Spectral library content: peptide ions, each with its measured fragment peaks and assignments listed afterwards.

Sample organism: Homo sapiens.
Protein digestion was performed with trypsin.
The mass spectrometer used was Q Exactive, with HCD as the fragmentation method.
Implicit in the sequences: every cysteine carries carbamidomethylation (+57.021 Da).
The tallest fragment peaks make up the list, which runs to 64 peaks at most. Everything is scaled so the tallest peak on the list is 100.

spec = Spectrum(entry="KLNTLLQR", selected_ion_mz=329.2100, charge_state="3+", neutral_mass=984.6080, msms=[(101.071,2,"imm(Q)"),(112.087,4,"imm(R-NH3)"),(115.087,2),(116.071,6),(120.081,7),(129.102,25),(130.087,3),(131.117,6),(136.075,10),(147.113,7),(157.109,3,"y1-H2O"),(157.133,3),(158.093,5,"y1-NH3"),(174.992,42),(175.119,46,"y1"),(176.989,23),(187.144,4),(197.129,4),(197.165,2),(198.087,2,"int NT-H2O"),(208.634,3,"y3^2+"),(215.143,7),(216.098,6,"int NT"),(220.137,3,"b4-H2O^2+"),(223.062,2),(223.109,2),(223.132,3),(225.122,2),(240.170,2),(242.150,8,"int LQ"),(242.186,5,"b2"),(243.147,2),(249.176,12),(252.997,6),(254.169,4),(257.184,2),(260.196,3),(262.681,13),(263.174,9),(268.140,3),(269.124,4),(271.686,19),(286.150,14,"y2-NH3"),(288.202,2),(293.221,4),(303.177,37,"y2"),(316.198,4),(320.692,4),(339.203,4,"b3-NH3"),(344.194,4),(354.177,3),(355.162,2),(356.228,2,"b3"),(372.187,17),(381.223,6),(394.238,2),(399.235,5,"y3-NH3"),(411.271,4),(416.261,100,"y3"),(429.283,8,"a4"),(436.767,2),(439.265,6,"b4-H2O"),(457.276,11,"b4"),(529.348,3,"y4")])
P(correct): 99%